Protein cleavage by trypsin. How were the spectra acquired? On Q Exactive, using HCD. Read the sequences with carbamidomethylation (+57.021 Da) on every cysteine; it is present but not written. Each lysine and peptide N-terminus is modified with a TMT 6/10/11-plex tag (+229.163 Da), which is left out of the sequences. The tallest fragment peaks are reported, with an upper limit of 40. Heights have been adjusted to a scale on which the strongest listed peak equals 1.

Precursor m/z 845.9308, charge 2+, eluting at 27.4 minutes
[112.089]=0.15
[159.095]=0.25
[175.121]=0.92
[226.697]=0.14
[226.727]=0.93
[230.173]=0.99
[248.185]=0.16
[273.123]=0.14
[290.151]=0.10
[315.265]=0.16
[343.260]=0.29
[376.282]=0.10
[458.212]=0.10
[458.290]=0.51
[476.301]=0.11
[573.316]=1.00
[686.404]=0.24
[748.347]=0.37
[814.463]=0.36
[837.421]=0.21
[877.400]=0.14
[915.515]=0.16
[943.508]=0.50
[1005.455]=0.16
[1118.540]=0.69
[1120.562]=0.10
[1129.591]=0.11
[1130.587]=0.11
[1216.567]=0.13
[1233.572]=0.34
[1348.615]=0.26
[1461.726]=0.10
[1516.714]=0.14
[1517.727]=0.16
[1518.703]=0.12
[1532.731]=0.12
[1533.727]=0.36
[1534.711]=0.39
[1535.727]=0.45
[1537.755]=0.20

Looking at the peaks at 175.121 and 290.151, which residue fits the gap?
The match is aspartate (D): gap 115.030, residue mass 115.027.

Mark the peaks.
112.089 (immonium R-NH3), 159.095 (immonium W), 175.121 (y1), 230.173 (intact tag), 273.123 (y2-NH3), 290.151 (y2), 315.265 (a1), 343.260 (b1), 458.290 (b2), 573.316 (b3), 686.404 (b4), 748.347 (y6), 814.463 (b5), 837.421 (prec-NH3 2+), 877.400 (y7), 915.515 (a6), 943.508 (b6), 1005.455 (y8), 1118.540 (y9), 1129.591 (b7), 1130.587 (b7 isotope), 1233.572 (y10)

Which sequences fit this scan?
LN(deam)DLQEWSGQDR
Match confidence: confident

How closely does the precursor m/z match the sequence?
The theoretical m/z is 845.9153, which gives an error of +18.3 ppm.

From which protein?
Pyrroline-5-carboxylate reductase (PROC1, P54904), residues 110 to 121; it is shared, with other genes numbering 9.

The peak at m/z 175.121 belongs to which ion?
m/z 175.121 = y1; the last residue (R), charge 1+.

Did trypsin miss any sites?
None.